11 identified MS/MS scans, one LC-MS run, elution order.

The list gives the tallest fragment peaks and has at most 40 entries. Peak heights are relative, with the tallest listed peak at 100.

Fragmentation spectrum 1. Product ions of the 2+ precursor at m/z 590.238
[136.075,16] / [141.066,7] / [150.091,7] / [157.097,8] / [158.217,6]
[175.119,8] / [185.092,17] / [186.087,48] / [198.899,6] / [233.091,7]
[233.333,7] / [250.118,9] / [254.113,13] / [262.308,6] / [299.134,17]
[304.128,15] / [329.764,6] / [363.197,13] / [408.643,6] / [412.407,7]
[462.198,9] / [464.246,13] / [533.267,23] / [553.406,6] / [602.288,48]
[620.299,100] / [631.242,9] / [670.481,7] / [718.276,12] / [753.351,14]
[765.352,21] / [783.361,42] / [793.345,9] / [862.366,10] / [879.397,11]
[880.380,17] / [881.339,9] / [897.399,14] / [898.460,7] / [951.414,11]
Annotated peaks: 136.075 (immonium Y) | 157.097 (a2+) | 175.119 (y1+) | 185.092 (b2+) | 186.087 (int AN) | 299.134 (b3+) | 363.197 (y3+) | 462.198 (b4+) | 464.246 (y4+) | 533.267 (y5-H3PO4+) | 620.299 (y6-H3PO4+) | 631.242 (y5+) | 718.276 (y6+) | 783.361 (y7-H3PO4+) | 881.339 (y7+) | 897.399 (y8-H3PO4+)
Proposed peptide: (+42.01)-AANYSS(+79.97)TSTR
Match probability: 95%
Share of listed intensity explained: 58% | Measured neutral mass: 1178.461 Da | Residues whose order the peaks leave open: A1-A2, S8-T9

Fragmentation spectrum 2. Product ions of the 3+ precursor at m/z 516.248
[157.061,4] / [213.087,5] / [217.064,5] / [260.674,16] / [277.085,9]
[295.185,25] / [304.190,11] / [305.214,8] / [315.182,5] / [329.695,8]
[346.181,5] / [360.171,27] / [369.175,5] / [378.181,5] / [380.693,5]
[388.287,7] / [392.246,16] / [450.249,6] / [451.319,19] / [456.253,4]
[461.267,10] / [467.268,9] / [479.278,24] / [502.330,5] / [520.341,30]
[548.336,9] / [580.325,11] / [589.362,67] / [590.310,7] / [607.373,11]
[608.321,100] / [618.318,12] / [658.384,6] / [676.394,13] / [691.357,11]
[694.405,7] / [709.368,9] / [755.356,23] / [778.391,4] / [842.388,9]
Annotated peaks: 260.674 (y2-H3PO4++) | 277.085 (int EM(+15.99)) | 304.190 (y3-H3PO4++) | 305.214 (intact tag) | 392.246 (b1+) | 451.319 (y1+) | 461.267 (b2-H2O+) | 479.278 (b2+) | 520.341 (y2-H3PO4+) | 580.325 (a3+) | 590.310 (b3-H2O+) | 607.373 (y3-H3PO4+) | 608.321 (b3+) | 618.318 (y2+) | 691.357 (b4-CH4SO+) | 694.405 (y4-H3PO4+) | 755.356 (b4+) | 778.391 (b5-CH4SO+) | 842.388 (b5+)
Proposed peptide: (+304.21)-SSEM(+15.99)SSS(+79.97)K(+304.21)
Match probability: 99%
Share of listed intensity explained: 59% | Measured neutral mass: 1545.722 Da | Residues whose order the peaks leave open: none

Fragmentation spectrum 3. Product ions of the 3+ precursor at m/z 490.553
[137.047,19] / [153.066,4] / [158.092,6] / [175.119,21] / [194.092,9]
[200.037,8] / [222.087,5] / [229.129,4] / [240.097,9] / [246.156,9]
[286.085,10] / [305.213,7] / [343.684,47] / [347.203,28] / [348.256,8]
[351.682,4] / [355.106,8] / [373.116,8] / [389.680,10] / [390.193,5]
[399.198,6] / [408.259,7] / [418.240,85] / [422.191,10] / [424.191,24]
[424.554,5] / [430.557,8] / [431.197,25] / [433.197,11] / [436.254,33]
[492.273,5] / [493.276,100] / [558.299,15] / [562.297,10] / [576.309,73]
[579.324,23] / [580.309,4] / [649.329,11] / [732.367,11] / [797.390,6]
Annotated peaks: 158.092 (y1-NH3+) | 175.119 (y1+) | 229.129 (y2-NH3+) | 246.156 (y2+) | 305.213 (intact tag) | 347.203 (y3+) | 408.259 (a1+) | 418.240 (y4+) | 436.254 (b1+) | 493.276 (b2+) | 558.299 (y6-H2O+) | 562.297 (b3-H2O+) | 576.309 (y6+) | 580.309 (b3+) | 649.329 (b4-H3PO4+)
Proposed peptide: (+304.21)-MGSS(+79.97)M(+15.99)SAATAR
Match probability: 85%
Could also be: (+304.21)-MGS(+79.97)SM(+15.99)SAATAR, 10%
The site of the modification is ambiguous.
Share of listed intensity explained: 59% | Measured neutral mass: 1468.637 Da | Residues whose order the peaks leave open: S4-M5, S6-A7

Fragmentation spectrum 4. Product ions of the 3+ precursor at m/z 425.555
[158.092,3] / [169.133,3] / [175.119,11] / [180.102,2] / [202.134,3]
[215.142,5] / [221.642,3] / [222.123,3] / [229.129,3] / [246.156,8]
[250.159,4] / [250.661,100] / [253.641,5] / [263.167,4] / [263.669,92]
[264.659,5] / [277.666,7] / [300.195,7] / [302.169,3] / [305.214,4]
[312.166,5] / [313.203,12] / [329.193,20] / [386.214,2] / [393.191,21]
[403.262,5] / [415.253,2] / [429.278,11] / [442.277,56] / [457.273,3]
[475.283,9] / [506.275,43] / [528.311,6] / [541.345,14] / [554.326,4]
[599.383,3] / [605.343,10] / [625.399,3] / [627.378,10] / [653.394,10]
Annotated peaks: 158.092 (y1-NH3+) | 175.119 (y1+) | 221.642 (y4-CH4SO++) | 229.129 (y2-NH3+) | 246.156 (y2+) | 253.641 (y4++) | 305.214 (intact tag) | 329.193 (y3-CH4SO+) | 386.214 (y7-H3PO4++) | 393.191 (y3+) | 442.277 (y4-CH4SO+) | 475.283 (b2-H3PO4+) | 506.275 (y4+) | 541.345 (y5-CH4SO+) | 605.343 (y5+)
Proposed peptide: (+304.21)-TS(+79.97)PVIM(+15.99)AR
Match probability: 90%
Could also be: (+304.21)-T(+79.97)SPVIM(+15.99)AR, 5%
The site of the modification is ambiguous.
Share of listed intensity explained: 41% | Measured neutral mass: 1273.643 Da | Residues whose order the peaks leave open: T1-P3

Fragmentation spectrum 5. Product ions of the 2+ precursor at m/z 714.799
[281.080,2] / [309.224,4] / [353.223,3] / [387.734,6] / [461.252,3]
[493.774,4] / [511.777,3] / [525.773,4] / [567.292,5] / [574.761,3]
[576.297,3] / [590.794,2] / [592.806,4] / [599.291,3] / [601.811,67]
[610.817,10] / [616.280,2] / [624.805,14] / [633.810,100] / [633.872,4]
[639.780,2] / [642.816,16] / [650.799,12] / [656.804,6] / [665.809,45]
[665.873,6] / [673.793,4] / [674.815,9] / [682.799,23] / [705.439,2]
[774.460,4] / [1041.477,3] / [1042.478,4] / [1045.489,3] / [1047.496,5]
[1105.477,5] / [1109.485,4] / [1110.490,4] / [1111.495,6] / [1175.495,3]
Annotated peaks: 281.080 (y2+) | 387.734 (b4-H3PO4++) | 461.252 (b5-H3PO4++) | 525.773 (b6-H3PO4++) | 574.761 (b6++) | 599.291 (b7-H3PO4++) | 665.809 (p-H3PO4++) | 682.799 (p-CH4SO++) | 705.439 (b3+) | 774.460 (b4-H3PO4+)
Proposed peptide: (+304.21)-RLMS(+79.97)M(+15.99)EM(+15.99)D
Match probability: 99%
Share of listed intensity explained: 23% | Measured neutral mass: 1427.583 Da | Residues whose order the peaks leave open: R1-M3, S4-E6, M7-D8

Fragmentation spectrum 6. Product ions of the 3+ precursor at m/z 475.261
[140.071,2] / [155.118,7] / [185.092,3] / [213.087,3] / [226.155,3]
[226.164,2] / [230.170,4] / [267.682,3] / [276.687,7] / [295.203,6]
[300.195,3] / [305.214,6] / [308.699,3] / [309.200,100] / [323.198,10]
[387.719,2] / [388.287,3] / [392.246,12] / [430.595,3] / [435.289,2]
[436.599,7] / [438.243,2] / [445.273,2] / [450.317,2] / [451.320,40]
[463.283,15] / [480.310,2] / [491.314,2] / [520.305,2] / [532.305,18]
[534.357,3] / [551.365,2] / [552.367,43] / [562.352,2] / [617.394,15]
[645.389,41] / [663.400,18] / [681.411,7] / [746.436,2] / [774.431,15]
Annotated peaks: 226.164 (y1++) | 267.682 (y2-H2O++) | 276.687 (y2++) | 305.214 (intact tag) | 392.246 (b1+) | 435.289 (a2+) | 445.273 (b2-H2O+) | 451.320 (y1+) | 463.283 (b2+) | 532.305 (b3-H3PO4+) | 534.357 (y2-H2O+) | 552.367 (y2+) | 645.389 (b4-H3PO4+) | 663.400 (y3-H2O+) | 681.411 (y3+) | 774.431 (b5-H3PO4+)
Proposed peptide: (+304.21)-SAS(+79.97)LETK(+304.21)
Match probability: 99%
Share of listed intensity explained: 55% | Measured neutral mass: 1422.761 Da | Residues whose order the peaks leave open: S3-L4

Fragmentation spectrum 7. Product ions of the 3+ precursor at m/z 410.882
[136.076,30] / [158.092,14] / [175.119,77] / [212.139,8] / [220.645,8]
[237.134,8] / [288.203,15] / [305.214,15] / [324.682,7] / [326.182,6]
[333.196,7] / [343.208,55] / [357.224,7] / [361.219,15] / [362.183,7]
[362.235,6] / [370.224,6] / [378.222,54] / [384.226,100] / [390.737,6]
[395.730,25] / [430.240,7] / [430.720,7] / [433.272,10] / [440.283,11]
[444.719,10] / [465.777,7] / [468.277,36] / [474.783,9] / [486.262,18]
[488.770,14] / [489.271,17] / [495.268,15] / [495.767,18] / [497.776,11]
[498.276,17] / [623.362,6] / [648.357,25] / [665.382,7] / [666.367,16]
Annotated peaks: 136.076 (immonium Y) | 158.092 (y1-NH3+) | 175.119 (y1+) | 305.214 (intact tag) | 326.182 (y3-NH3+) | 333.196 (y6-H3PO4++) | 343.208 (y3+) | 361.219 (b3++) | 378.222 (p-H3PO4+++) | 395.730 (b4-H3PO4++) | 440.283 (a1+) | 444.719 (b4++) | 468.277 (b1+) | 665.382 (y6-H3PO4+)
Proposed peptide: (+304.21)-YPRS(+79.97)PAR
Match probability: 95%
Share of listed intensity explained: 49% | Measured neutral mass: 1229.624 Da | Residues whose order the peaks leave open: P2-R3, P5-A6

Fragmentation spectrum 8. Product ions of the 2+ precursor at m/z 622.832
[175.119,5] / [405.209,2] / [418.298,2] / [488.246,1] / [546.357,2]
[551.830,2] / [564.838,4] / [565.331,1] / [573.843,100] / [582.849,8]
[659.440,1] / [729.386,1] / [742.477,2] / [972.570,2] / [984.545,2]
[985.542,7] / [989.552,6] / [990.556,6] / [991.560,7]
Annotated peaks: 175.119 (y1+) | 405.209 (y3+) | 418.298 (b1+) | 488.246 (y4-H3PO4+) | 546.357 (b2+) | 573.843 (p-H3PO4++) | 659.440 (b3+) | 729.386 (y6-H3PO4+) | 742.477 (b4-H3PO4+) | 972.570 (b6-H3PO4+)
Proposed peptide: (+304.21)-LQLT(+79.97)TER
Match probability: 98%
Share of listed intensity explained: 73% | Measured neutral mass: 1243.649 Da | Residues whose order the peaks leave open: T5-E6

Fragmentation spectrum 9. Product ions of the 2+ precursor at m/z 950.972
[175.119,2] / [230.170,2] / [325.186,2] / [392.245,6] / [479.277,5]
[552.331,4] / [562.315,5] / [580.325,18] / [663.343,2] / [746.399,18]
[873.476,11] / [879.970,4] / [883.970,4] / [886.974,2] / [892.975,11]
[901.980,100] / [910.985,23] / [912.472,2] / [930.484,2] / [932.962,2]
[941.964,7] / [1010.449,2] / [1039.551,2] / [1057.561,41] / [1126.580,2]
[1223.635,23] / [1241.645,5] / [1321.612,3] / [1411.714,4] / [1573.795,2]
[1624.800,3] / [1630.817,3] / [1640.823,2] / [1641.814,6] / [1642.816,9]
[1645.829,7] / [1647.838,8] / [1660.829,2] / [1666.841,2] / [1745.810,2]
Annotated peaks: 175.119 (y1+) | 325.186 (int PLN) | 392.245 (b1+) | 479.277 (b2+) | 552.331 (a3+) | 562.315 (b3-H2O+) | 580.325 (b3+) | 663.343 (y6+) | 746.399 (b5-H3PO4+) | 873.476 (y8+) | 901.980 (p-H3PO4++) | 930.484 (b7-H3PO4+) | 941.964 (p-H2O++) | 1010.449 (b7-H2O+) | 1039.551 (y10-H2O+) | 1057.561 (y10+) | 1126.580 (y11-H3PO4+) | 1223.635 (y12-H3PO4+) | 1321.612 (y12+) | 1411.714 (y14-H3PO4+)
Proposed peptide: (+304.21)-SSTPS(+79.97)PSPLNLSSSR
Match probability: 99%
Share of listed intensity explained: 72% | Measured neutral mass: 1899.929 Da | Residues whose order the peaks leave open: P4-S5, P6-S7, P8-L9, N10-S14

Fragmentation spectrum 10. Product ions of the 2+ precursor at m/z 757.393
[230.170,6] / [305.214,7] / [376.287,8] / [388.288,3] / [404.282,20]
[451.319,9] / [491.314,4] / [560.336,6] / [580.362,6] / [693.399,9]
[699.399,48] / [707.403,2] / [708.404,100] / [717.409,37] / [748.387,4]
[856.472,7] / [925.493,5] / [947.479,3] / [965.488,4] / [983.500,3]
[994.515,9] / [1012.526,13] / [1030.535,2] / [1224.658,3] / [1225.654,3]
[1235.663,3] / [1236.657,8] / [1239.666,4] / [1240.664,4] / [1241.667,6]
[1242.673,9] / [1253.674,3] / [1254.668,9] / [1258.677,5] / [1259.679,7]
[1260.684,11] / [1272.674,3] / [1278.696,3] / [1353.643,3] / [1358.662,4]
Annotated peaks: 305.214 (intact tag) | 376.287 (a1+) | 404.282 (b1+) | 451.319 (y1+) | 491.314 (b2+) | 560.336 (b3-H3PO4+) | 580.362 (y2+) | 707.403 (b4-H3PO4+) | 708.404 (p-H3PO4++) | 748.387 (p-H2O++) | 856.472 (y4+) | 925.493 (y5-H3PO4+) | 965.488 (b6-H3PO4+) | 1012.526 (y6-H3PO4+)
Proposed peptide: (+304.21)-VSS(+79.97)FEEK(+304.21)
Match probability: 99%
Share of listed intensity explained: 49% | Measured neutral mass: 1512.771 Da | Residues whose order the peaks leave open: F4-E5

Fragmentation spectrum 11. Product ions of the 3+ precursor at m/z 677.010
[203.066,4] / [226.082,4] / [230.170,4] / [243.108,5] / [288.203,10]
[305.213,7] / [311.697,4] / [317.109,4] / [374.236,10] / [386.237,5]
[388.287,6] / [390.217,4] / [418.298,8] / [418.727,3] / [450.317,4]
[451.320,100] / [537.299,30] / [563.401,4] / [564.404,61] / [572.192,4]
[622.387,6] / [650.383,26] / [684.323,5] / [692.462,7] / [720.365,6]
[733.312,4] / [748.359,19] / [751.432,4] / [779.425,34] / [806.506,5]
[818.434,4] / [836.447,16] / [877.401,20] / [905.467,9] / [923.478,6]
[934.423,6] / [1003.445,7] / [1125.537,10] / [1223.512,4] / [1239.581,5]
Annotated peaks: 203.066 (int SD) | 243.108 (int NQ) | 305.213 (intact tag) | 317.109 (int SDN) | 451.320 (y1+) | 537.299 (b2-H3PO4+) | 564.404 (y2+) | 650.383 (b3-H3PO4+) | 692.462 (y3+) | 720.365 (a3+) | 748.359 (b3+) | 779.425 (b4-H3PO4+) | 806.506 (y4+) | 836.447 (b5-H3PO4+) | 877.401 (b4+) | 923.478 (b6-H3PO4+) | 934.423 (b5+) | 1003.445 (b6-H2O+) | 1125.537 (b8-H3PO4+) | 1223.512 (b8+) | 1239.581 (b9-H3PO4+)
Proposed peptide: (+304.21)-S(+79.97)YLEGSSDNQLK(+304.21)
Match probability: 99%
Share of listed intensity explained: 79% | Measured neutral mass: 2028.008 Da | Residues whose order the peaks leave open: S1-L3, S6-D8

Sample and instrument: Sample species: Homo sapiens. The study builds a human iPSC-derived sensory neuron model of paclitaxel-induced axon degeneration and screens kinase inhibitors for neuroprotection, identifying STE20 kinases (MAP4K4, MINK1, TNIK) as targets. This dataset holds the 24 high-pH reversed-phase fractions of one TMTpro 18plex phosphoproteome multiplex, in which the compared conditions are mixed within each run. The sample: run type: fraction series; extract: Fe-NTA phosphopeptide enrichment; fraction: 16. Protein cleavage by trypsin. Fragmentation by HCD; spectra measured on Orbitrap Ascend.